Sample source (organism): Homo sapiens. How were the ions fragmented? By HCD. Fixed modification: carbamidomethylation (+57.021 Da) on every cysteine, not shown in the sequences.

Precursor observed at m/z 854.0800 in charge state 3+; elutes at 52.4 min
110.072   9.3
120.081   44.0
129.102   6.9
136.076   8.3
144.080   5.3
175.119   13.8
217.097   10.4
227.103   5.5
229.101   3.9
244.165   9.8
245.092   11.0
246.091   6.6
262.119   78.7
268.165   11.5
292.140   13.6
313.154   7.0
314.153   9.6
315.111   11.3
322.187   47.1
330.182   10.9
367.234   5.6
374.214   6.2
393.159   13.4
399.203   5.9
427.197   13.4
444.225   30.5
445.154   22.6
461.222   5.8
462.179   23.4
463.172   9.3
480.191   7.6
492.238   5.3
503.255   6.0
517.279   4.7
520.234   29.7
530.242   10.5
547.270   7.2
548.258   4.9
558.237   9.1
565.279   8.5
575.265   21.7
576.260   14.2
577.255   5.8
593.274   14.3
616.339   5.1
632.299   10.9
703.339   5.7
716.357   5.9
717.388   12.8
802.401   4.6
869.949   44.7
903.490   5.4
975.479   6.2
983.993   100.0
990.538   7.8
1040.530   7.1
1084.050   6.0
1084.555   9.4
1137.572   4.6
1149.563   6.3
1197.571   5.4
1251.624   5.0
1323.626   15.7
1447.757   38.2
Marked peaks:
- 110.072: immonium H
- 120.081: immonium F
- 175.119: y1
- 229.101: int PM
- 245.092: b2-17
- 246.091: int NM
- 262.119: b2
- 292.140: int PGH
- 374.214: y3
- 393.159: b3
- 462.179: b4-18
- 480.191: b4
- 503.255: y4
- 520.234: int PMPGH
- 565.279: a5
- 575.265: b5-18
- 593.274: b5
- 616.339: y5
- 632.299: int PVNFSS
- 717.388: y6
- 869.949: y16^2
- 903.490: y8
- 975.479: y18-17^2
- 983.993: y18^2
- 1040.530: y19^2
- 1084.050: y20^2
- 1084.555: y20^2+i
- 1149.563: y21^2
- 1197.571: y22-18^2
- 1251.624: y11
- 1447.757: y13
Putative IDs:
1. FNMSIPMPGHPVNFSSVTLEQAR selected as M+1 [probable]
Mods: none | Chemical formula: C113H175N31O33S2 | Calculated monoisotopic mass: 2558.2410 Da | Explained intensity: 63% | Cleavages seen: 13 of 22 | Source protein: Ubiquitin-like modifier-activating enzyme ATG7 (ATG7, O95352) | Residues: 433-455 | Measured neutral mass: 2559.218 Da (M+1 peak) | Order not fixed by the main ion series: F1-N2, P6-M7, P8-H10, P11-V12, N13-S15, S16-V17, Q21-A22